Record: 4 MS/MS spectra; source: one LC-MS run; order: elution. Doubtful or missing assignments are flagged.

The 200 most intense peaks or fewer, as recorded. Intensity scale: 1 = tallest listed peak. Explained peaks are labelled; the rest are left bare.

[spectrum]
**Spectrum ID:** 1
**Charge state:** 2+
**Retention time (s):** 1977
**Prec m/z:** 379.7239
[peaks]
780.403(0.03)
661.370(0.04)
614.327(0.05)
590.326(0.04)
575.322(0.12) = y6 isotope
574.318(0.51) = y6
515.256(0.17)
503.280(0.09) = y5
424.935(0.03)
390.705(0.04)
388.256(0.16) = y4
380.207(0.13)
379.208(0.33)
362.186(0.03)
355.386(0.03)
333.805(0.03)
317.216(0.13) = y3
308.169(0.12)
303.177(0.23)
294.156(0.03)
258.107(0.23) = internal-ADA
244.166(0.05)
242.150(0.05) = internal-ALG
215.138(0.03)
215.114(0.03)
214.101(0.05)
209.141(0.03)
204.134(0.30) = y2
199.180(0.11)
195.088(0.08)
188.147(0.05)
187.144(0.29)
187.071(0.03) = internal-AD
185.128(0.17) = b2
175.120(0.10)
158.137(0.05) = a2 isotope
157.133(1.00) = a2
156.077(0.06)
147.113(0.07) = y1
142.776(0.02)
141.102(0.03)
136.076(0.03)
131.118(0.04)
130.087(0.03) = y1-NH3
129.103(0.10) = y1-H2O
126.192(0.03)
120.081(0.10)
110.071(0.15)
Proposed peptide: AIADALGK
P(correct): 99%
Calculated monoisotopic mass: 757.4334 Da
Error: -0.2 ppm
Residues the ladder does not order: A1-I2

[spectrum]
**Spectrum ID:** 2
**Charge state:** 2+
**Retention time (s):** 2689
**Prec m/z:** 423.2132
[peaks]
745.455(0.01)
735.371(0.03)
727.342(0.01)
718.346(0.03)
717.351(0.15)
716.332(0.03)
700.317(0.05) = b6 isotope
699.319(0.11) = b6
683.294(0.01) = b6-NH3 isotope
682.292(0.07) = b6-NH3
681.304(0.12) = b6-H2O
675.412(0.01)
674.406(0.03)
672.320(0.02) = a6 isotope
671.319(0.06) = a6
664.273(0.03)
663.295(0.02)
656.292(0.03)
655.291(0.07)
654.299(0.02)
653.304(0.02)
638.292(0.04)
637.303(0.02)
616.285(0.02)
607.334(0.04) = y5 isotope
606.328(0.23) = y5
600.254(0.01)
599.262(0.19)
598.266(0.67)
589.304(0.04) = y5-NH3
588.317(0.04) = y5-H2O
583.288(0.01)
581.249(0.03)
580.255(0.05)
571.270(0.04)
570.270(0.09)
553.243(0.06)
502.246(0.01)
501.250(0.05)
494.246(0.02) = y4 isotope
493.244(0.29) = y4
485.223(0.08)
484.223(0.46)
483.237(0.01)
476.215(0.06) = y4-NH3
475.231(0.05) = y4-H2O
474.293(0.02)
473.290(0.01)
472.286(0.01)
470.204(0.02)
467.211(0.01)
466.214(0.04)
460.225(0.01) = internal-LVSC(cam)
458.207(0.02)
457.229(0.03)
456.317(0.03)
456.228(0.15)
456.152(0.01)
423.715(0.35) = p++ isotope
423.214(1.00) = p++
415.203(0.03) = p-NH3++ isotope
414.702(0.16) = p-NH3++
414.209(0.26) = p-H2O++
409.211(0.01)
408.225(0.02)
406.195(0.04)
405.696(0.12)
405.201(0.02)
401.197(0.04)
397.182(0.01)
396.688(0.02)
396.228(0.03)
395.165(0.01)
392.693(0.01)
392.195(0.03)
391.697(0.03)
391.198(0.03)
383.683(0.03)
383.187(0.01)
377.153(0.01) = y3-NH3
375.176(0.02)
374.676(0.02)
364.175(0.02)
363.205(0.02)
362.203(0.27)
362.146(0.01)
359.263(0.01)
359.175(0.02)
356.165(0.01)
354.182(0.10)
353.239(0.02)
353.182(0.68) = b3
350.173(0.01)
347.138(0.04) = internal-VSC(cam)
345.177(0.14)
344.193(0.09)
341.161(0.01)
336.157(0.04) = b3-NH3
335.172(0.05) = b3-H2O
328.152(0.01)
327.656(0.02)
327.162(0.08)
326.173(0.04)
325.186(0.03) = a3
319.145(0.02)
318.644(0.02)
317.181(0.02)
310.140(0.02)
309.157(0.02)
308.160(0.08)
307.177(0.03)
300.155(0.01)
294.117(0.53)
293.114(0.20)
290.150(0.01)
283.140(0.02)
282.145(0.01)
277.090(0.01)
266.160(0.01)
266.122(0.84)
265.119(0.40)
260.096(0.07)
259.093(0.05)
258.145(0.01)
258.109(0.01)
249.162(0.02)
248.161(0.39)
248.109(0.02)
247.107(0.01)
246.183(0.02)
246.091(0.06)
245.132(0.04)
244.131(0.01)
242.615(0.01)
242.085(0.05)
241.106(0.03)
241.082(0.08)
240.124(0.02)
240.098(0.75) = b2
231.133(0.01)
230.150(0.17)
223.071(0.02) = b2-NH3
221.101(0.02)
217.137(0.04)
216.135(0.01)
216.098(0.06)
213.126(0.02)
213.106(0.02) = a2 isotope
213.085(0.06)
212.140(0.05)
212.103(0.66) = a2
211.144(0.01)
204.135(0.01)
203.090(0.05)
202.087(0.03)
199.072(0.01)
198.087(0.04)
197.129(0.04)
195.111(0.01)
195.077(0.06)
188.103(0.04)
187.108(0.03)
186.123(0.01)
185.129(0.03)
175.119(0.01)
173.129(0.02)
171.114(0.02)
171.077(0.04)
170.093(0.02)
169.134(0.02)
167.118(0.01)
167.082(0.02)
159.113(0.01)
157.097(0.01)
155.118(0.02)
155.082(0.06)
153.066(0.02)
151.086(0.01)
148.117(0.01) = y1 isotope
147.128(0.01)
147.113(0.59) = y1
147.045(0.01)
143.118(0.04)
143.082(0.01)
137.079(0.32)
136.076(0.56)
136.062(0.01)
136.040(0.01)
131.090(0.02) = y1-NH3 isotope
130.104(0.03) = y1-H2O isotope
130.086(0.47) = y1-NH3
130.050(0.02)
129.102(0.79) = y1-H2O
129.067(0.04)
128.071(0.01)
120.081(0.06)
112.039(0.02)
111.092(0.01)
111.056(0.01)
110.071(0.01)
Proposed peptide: QE(-h2o)LVSC(cam)K
P(correct): 80%
Other possibilities: something else (20%)

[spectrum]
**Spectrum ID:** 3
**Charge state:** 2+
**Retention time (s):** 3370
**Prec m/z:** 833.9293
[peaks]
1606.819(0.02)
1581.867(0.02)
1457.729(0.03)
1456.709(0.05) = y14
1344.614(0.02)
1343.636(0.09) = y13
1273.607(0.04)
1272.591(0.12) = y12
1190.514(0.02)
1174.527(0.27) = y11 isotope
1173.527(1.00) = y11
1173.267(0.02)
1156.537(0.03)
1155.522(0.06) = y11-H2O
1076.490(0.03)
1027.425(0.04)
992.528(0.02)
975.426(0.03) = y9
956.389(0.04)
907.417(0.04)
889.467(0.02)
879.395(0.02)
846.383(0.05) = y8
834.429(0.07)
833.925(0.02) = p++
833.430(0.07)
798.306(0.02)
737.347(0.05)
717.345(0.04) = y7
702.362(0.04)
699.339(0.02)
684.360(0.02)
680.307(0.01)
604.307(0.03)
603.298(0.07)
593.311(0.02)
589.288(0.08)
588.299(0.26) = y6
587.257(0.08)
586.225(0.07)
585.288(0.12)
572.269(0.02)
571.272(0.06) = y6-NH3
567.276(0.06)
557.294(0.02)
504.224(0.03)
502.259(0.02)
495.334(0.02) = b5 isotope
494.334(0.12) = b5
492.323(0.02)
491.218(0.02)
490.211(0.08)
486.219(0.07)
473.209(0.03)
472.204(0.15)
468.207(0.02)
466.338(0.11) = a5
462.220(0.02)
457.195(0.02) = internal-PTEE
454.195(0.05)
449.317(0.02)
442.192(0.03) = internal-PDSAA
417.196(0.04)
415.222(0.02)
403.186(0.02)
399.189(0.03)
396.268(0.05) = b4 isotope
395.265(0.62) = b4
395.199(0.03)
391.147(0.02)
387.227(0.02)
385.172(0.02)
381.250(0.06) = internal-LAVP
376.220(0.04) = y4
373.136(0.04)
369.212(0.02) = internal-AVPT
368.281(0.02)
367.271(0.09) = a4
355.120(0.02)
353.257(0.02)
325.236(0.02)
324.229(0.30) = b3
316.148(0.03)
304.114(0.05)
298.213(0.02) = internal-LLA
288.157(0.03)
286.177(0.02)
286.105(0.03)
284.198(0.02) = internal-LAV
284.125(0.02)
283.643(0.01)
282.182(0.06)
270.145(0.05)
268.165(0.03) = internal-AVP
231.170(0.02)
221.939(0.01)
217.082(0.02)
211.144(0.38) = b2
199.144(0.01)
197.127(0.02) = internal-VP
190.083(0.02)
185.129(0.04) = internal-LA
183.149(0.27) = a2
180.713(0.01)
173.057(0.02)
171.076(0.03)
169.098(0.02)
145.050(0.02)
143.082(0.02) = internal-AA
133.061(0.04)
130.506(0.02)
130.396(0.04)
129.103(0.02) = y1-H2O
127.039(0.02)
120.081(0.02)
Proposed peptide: PLLAVPTEEEPDSAAK
P(correct): 99%
Calculated monoisotopic mass: 1665.8461 Da
Error: -1.2 ppm
Source protein: Hydroxyproline dehydrogenase (PRODH2, Q9UF12)
Location: 107-122
Residues the ladder does not order: P1-L2, P6-T7, P11-D12, S13-K16

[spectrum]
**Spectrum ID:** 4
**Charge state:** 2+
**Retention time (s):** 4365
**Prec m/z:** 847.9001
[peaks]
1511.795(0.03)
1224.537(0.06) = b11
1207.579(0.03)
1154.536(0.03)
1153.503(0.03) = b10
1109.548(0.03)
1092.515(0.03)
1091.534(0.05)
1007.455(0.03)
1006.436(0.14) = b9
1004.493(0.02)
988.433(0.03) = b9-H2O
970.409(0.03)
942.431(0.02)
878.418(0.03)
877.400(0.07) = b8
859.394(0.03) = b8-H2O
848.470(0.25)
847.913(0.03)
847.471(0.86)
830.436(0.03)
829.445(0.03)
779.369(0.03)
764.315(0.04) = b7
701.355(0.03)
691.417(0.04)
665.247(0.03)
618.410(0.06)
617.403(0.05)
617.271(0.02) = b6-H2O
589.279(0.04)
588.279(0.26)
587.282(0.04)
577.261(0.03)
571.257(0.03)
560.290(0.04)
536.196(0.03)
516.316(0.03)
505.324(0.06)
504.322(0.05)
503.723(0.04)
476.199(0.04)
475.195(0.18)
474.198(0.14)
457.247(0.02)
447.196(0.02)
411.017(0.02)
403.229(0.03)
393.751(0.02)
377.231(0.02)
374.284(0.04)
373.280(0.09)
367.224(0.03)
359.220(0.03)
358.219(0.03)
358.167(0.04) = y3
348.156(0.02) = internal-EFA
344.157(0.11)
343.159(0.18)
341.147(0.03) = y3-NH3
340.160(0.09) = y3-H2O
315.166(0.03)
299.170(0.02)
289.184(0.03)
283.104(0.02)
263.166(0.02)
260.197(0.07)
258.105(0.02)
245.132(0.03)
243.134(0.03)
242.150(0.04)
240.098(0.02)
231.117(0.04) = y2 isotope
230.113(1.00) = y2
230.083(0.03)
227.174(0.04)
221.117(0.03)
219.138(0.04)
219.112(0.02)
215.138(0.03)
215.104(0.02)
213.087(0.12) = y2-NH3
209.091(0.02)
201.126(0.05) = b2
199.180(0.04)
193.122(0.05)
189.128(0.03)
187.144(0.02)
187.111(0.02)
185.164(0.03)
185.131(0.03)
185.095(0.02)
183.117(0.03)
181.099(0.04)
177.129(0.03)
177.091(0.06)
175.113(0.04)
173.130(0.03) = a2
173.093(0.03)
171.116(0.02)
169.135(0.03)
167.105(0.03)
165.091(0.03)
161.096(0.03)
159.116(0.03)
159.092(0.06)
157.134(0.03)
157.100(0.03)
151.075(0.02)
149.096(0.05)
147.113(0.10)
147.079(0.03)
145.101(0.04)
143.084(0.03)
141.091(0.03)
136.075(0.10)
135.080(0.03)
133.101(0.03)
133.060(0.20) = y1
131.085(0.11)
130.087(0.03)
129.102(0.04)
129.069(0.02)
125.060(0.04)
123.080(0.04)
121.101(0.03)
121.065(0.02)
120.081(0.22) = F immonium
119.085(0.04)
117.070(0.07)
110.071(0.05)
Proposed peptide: VTTM(ox)DAELEFAIQPN
P(correct): 99%
Calculated monoisotopic mass: 1693.7869 Da
Error: -0.7 ppm
Residues the ladder does not order: V1-T2, T3-E7

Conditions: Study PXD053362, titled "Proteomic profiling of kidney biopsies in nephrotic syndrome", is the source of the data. Origin (species): Homo sapiens. Kidney biopsies from children and adults with idiopathic nephrotic syndrome, classified as minimal change disease or focal segmental glomerulosclerosis across three age groups, were laser-microdissected into glomeruli and tubulointerstitium and analysed by label-free proteomics. The aim was to find proteomic patterns related to histological pattern and age. Recorded for this sample: material: laser-microdissected kidney biopsy tissue (FFPE); clinical group: idiopathic nephrotic syndrome. Digested with trypsin. For these measurements the instrument was Orbitrap Exploris 480 and fragmentation was done by HCD.